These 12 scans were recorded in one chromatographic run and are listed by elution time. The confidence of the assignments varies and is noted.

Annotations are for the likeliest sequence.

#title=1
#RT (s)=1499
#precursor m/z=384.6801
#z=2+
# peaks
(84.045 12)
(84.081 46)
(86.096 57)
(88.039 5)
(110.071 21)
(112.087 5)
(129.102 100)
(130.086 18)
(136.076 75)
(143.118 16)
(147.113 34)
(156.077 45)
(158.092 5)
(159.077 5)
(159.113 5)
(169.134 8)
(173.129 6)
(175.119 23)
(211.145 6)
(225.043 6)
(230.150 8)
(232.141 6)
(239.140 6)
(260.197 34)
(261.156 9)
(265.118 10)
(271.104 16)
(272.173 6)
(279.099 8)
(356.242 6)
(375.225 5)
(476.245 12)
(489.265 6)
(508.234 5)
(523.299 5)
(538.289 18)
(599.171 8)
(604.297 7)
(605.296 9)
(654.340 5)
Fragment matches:
- 147.113: y1 +K
- 261.156: y3 +GG
- 489.265: y5 +VE
- 604.297: y6 +D
- 279.099: b2 +YD
- 129.102: y1-H2O
- 130.086: y1-NH3
- 84.045: imm. E-H2O
- 84.081: imm. K-NH3
- 88.039: imm. D
- 136.076: imm. Y
- 605.296: y6 M+1
Candidate: YDVEGGK with an M+1 precursor (moderate)

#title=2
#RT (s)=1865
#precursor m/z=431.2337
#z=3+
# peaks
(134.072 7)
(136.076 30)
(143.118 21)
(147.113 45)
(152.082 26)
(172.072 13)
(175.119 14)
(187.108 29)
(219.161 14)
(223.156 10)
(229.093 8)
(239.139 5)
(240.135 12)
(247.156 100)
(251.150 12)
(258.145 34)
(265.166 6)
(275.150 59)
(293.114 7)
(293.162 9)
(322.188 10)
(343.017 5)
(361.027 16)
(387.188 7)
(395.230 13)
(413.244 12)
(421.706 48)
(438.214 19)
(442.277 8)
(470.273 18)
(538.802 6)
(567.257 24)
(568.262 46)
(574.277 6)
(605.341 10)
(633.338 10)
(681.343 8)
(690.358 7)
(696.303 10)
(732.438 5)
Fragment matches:
- 147.113: y1 +K
- 732.438: y6
- 538.802: y10++
- 187.108: a2
Candidate: DVGSSIKVDKDK with an M+1 precursor (very weak)

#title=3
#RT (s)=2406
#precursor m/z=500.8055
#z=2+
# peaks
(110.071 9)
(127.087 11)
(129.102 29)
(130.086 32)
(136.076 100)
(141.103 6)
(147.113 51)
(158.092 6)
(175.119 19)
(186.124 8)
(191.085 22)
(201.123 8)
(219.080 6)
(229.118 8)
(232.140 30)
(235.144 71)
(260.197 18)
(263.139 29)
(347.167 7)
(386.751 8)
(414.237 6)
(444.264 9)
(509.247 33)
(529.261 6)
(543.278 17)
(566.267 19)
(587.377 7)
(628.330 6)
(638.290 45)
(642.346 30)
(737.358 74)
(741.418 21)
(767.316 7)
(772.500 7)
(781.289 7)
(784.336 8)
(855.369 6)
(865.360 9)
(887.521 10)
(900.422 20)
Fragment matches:
- 147.113: y1 +K
- 260.197: y2 +I
- 587.377: y5 +EVV
- 772.500: y6 +K[+57.0215]
- 386.751: y6++
- 887.521: y7 +D
- 444.264: y7++
- 229.118: b2 +LD
- 414.237: b3 +K[+57.0215]
- 543.278: b4 +E
- 642.346: b5 +V
- 741.418: b6 +V
- 129.102: y1-H2O
- 130.086: y1-NH3
- 263.139: b4-H2O++
- 201.123: a2
- 529.261: internal DK[+57.0215]EV
Candidate: LDK[+57.0215]EVVIK (moderate)

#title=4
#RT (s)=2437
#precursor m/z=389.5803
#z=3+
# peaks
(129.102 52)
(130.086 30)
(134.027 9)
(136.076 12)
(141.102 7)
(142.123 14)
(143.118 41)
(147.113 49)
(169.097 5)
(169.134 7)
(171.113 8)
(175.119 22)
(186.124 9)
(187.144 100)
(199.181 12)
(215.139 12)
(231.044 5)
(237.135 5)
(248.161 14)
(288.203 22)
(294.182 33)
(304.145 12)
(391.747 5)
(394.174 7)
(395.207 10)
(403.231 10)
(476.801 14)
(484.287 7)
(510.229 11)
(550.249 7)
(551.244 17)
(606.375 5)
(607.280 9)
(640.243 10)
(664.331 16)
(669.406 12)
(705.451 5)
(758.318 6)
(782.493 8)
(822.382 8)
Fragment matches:
- 147.113: y1 +K
- 248.161: y2 +T
- 484.287: y4 +HV
- 669.406: y5 +K[+57.0215]
- 782.493: y6 +I
- 391.747: y6++
- 476.801: y8++ +GL
- 215.139: b2 +TI
- 129.102: y1-H2O
- 130.086: y1-NH3
- 187.144: a2
Candidate: TIGLIK[+57.0215]HVTK (moderate)

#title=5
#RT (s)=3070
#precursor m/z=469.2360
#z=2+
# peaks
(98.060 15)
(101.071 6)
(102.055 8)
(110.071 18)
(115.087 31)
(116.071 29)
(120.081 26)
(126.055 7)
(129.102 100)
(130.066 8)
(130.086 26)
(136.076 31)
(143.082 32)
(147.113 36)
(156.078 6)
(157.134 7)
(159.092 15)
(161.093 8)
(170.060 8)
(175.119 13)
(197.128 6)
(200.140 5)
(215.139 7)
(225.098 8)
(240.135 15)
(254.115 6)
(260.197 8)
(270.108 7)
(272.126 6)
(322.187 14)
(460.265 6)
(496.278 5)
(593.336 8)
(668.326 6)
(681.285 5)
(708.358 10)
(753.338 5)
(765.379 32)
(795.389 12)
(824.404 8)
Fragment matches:
- 147.113: y1 +K
- 260.197: y2 +I
- 593.336: y5 +GFE
- 708.358: y6 +N[+0.9840]
- 795.389: y7 +S
- 143.082: b2 +AA
- 129.102: y1-H2O
- 130.086: y1-NH3
- 115.087: a2
- 102.055: imm. E
- 120.081: imm. F
Candidate: AASN[+0.9840]GFEIK (very strong)
Modified residues: deamidation on N4
Share of listed intensity explained: 49%
Stretches of unproven order: G5-E7

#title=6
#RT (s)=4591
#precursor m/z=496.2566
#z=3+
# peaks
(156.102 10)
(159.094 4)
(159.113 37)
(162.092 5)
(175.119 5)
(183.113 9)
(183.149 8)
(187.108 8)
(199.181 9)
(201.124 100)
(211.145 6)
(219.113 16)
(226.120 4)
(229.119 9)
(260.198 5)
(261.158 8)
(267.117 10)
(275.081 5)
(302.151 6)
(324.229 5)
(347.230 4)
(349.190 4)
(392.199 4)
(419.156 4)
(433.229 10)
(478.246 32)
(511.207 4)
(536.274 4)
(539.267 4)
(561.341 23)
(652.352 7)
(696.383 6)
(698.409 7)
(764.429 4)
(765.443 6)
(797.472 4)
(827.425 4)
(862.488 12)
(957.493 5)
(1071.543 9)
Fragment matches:
- 260.198: y2 +IK
- 561.341: y5 +PGF
- 698.409: y6 +H
- 797.472: y7 +V
- 957.493: y8 +C[+57.0215]
- 1071.543: y9 +N
- 536.274: y9++
- 229.119: b2 +DI
- 201.124: a2
- 302.151: internal PGF
- 511.207: internal NC[+57.0215]VH
Candidate: DISVNC[+57.0215]VHPGFIK with an M+1 precursor (very strong)
Modified residues: carbamidomethylation on C6
Share of listed intensity explained: 41%
Stretches of unproven order: D1-I2, S3-V4, P9-F11, I12-K13

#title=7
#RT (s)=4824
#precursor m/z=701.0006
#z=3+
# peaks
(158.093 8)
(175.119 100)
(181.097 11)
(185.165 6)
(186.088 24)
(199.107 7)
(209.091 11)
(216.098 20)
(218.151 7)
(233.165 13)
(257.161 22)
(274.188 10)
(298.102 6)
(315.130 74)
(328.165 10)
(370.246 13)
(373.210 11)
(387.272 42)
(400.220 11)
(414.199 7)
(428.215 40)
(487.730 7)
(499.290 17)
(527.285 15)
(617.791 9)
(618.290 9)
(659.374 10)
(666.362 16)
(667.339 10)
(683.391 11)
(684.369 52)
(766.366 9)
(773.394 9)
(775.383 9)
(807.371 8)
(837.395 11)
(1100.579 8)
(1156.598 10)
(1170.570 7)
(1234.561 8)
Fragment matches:
- 218.151: y2 +AK
- 766.366: y8
- 837.395: y9 +A
- 487.730: y10++ +H
- 1234.561: y12 +PY
- 617.791: y12++
- 773.394: y9-CH4SO
- 1170.570: y12-CH4SO
- 209.091: b2-H2O
- 199.107: a2
- 618.290: y12++ M+1
Candidate: EPFLSQYPYHAAM[+15.9949]AGAMAK with an M+2 precursor (weak); or EPFLSQYPYHAAMAGAM[+15.9949]AK with an M+2 precursor (very weak)
These differ only in where the modification sits.

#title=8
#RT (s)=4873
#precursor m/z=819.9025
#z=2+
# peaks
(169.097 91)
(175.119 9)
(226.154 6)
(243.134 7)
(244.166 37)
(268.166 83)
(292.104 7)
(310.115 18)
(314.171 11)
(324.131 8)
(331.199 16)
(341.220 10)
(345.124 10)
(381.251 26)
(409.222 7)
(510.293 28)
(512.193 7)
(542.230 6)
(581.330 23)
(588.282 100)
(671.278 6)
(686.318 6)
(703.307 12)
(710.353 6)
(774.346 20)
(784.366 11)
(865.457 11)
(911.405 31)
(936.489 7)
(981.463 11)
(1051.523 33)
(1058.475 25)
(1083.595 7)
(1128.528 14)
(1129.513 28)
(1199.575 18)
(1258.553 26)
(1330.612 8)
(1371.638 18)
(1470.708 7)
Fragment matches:
- 244.166: y2 +PK
- 331.199: y3 +S
- 588.282: y5 +PC[+57.0215]
- 703.307: y6 +D
- 774.346: y7 +A
- 911.405: y8 +H
- 1058.475: y9 +F
- 1129.513: y10 +A
- 1258.553: y11 +E
- 1371.638: y12 +L
- 686.318: y12++
- 1470.708: y13 +V
- 169.097: b2 +[+26.0157]-AA
- 268.166: b3 +V
- 381.251: b4 +L
- 510.293: b5 +E
- 581.330: b6 +A
- 865.457: b8 +FH
- 936.489: b9 +A
- 1051.523: b10 +D
- 226.154: y2-H2O
- 314.171: y3-NH3
- 243.134: internal LE
- 324.131: internal HAD
- 345.124: internal PC[+57.0215]S
Candidate: [+26.0157]-AAVLEAFHADPC[+57.0215]SPK (strong)
Modified residues: an acetaldehyde adduct on the N-terminus and carbamidomethylation on C12
Share of listed intensity explained: 82%
Stretches of unproven order: A1-A2, P11-C12, P14-K15

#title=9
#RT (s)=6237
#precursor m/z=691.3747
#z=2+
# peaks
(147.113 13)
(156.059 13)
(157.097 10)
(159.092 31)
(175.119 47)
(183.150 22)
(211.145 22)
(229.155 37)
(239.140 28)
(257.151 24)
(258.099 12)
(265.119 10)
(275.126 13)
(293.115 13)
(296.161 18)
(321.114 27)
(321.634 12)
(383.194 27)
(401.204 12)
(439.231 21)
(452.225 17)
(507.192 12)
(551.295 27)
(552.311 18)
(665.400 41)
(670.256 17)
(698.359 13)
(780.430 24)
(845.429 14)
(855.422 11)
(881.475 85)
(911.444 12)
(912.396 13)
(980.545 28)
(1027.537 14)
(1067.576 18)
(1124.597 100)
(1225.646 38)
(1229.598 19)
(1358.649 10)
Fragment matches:
- 175.119: y1 +R
- 439.231: y3 +TY
- 552.311: y4 +I
- 665.400: y5 +L
- 780.430: y6 +D
- 881.475: y7 +T
- 980.545: y8 +V
- 1067.576: y9 +S
- 1124.597: y10 +G
- 1225.646: y11 +T
- 157.097: b1 +[+43.0058]-L
- 265.119: internal TY
Candidate: [+43.0058]-LTGSVTDLITYR (strong)
Modified residues: carbamylation on the N-terminus
Share of listed intensity explained: 47%
Stretches of unproven order: T10-Y11

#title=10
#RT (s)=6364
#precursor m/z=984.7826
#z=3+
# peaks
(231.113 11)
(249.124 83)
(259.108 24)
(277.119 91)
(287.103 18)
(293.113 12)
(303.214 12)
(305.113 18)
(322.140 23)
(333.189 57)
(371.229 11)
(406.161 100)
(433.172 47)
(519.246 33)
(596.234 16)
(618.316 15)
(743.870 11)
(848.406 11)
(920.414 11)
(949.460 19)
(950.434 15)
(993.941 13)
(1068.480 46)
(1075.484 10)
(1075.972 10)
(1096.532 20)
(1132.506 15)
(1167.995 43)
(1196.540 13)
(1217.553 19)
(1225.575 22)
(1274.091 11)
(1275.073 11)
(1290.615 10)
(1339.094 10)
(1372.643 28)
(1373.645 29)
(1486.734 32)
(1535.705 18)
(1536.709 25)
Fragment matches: nothing assigned
Candidate: no confident match

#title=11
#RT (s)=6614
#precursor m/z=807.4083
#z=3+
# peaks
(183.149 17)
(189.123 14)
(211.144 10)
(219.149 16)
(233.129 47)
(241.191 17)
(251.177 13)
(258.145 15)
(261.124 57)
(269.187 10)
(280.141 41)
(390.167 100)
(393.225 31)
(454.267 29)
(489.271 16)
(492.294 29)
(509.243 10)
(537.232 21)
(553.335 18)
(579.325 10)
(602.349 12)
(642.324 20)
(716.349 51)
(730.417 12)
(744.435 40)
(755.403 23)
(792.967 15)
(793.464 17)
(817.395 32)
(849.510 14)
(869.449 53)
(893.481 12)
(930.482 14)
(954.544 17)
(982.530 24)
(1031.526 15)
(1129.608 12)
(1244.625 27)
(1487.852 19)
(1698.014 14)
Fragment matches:
- 489.271: y4
- 602.349: y5 +L
- 730.417: y6 +Q
- 893.481: y7 +Y
- 269.187: b2 +[+42.0106]-LL
- 454.267: b4 +GQ
- 553.335: b5 +V
- 258.145: y2-NH3
- 251.177: b2-H2O
- 241.191: a2
Candidate: [+42.0106]-LLGQVSVTALDNC[+57.0215]NYQLDVQK (weak)

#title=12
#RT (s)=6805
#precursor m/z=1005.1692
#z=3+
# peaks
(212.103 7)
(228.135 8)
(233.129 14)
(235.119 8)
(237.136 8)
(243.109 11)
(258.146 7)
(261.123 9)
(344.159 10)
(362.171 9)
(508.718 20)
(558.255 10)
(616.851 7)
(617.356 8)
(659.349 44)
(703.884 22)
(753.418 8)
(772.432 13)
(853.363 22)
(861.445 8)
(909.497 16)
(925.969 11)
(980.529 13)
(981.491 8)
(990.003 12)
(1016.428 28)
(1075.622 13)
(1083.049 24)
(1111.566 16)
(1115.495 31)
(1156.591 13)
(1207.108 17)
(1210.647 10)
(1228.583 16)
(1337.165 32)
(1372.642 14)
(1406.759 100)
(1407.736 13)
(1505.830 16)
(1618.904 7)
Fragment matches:
- 616.851: y10++
- 861.445: y15++
- 925.969: y16++ +E
- 990.003: y17++ +Q
- 1083.049: y18++ +W
- 1156.591: y19++ +F
- 1207.108: y20++ +T
- 1337.165: y22++ +PY
- 981.491: y17-NH3++
- 617.356: y10++ M+1
Candidate: EPLPYTFWQETSETAPAFTFQLRPR with an M+1 precursor (strong)
Modified residues: none
Share of listed intensity explained: 21%
Stretches of unproven order: E1-L3, P4-Y5, T11-A15, P16-R25

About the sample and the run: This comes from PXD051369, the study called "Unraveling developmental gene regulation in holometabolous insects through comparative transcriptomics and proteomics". Material from Bombyx mori was analysed. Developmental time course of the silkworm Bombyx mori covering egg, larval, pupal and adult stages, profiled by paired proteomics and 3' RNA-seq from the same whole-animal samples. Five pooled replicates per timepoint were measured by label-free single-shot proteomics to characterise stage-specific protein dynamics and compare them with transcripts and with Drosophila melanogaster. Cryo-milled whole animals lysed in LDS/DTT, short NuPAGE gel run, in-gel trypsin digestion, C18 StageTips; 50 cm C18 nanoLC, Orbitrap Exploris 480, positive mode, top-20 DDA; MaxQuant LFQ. Sample conditions: material: whole animal; time: egg, freshly laid (white); stage: egg. Proteins were proteolysed with trypsin. Spectra were recorded on Orbitrap Exploris 480 using HCD fragmentation.